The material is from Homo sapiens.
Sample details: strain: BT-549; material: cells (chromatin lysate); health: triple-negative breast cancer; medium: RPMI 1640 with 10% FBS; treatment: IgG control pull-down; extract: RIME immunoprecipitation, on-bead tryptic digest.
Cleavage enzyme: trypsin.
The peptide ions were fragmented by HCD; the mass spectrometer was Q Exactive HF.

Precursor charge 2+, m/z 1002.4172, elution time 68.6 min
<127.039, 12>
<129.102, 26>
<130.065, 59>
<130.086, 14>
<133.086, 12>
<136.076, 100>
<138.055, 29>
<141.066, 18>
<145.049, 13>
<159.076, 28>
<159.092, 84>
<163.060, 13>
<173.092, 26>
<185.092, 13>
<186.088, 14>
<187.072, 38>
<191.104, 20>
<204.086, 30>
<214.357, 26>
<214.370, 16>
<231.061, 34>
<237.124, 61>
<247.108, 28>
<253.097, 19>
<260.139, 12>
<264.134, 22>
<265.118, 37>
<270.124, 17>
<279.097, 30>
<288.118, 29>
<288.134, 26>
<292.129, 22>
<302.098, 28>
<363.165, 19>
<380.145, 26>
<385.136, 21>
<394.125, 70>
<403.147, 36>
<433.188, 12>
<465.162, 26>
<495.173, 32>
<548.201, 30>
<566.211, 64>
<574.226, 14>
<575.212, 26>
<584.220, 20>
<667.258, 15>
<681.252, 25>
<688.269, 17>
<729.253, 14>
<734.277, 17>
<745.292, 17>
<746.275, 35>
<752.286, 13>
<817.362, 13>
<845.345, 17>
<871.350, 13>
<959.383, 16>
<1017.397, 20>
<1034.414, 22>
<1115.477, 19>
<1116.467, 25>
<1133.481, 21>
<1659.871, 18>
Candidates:
1. QYANDNGVDGVWTYDDAT (confidence 90%)
Modifications: none | Molecular formula: C86H118N22O34 | Precursor error: +0.9 ppm | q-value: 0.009 | Protein: Immunoglobulin G-binding protein G (spg, P06654) | Protein's organism: Streptococcus sp. | Specificity: one end was not made by the enzyme | Stretches of unproven order: Q1-Y2, N4-G10, W12-T13, Y14-D16, A17-T18
Ions assigned: 136.076 imm(Y); 159.076 internal-DA-28; 159.092 imm(W); 173.092 y2-18; 186.088 internal-AN; 187.072 internal-DA; 191.104 y2; 231.061 internal-DD; 237.124 internal-TY-28; 247.108 internal-TY-18; 260.139 internal-WT-28; 264.134 a2; 265.118 internal-TY; 270.124 internal-WT-18; 279.097 internal-YD; 288.118 y3-18; 288.134 internal-WT; 292.129 b2; 302.098 internal-DDA; 363.165 b3; 380.145 internal-TYD; 394.125 internal-YDD; 403.147 y4-18; 465.162 internal-YDDA; 495.173 internal-TYDD; 566.211 y5-18; 574.226 b5-18; 575.212 b5-17; 584.220 y5; 667.258 y6-18; 688.269 b6-18; 745.292 b7-18; 746.275 b7-17; 845.345 b8-17; 871.350 y7; 959.383 b9-18; 1017.397 b10-17; 1034.414 b10; 1115.477 b11-18; 1116.467 b11-17; 1133.481 b11